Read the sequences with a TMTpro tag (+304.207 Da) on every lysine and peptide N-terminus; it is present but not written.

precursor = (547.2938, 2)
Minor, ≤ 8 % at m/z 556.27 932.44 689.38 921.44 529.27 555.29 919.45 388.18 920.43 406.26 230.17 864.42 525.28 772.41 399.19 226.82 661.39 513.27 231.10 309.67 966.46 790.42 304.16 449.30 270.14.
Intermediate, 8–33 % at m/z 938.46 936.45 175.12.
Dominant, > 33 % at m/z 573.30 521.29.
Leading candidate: TDPATER
ID confidence: 99%
Alternatives: -
Modifications: only the fixed ones
Chemical formula: C39[13C]7H77N11[15N]2O17
Monoisotopic mass: 1092.5736 Da
Precursor mass error: -0.5 ppm
Intensity explained: 74%
Backbone bonds with an ion: 5 of 6
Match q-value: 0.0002
Precursor neutral mass: 1092.573 Da
What each peak is: 175.12 -> y1, 304.16 -> y2, 573.30 -> y5, 406.26 -> b1, 521.29 -> b2, 689.38 -> b4, 790.42 -> b5, 388.18 -> y3-NH3, 555.29 -> y5-H2O, 556.27 -> y5-NH3, 772.41 -> b5-H2O, 661.39 -> a4, 231.10 -> internal TE, 270.14 -> internal PAT, 399.19 -> internal PATE

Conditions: The sample was digested using trypsin. The measurements were made on Orbitrap Fusion Lumos.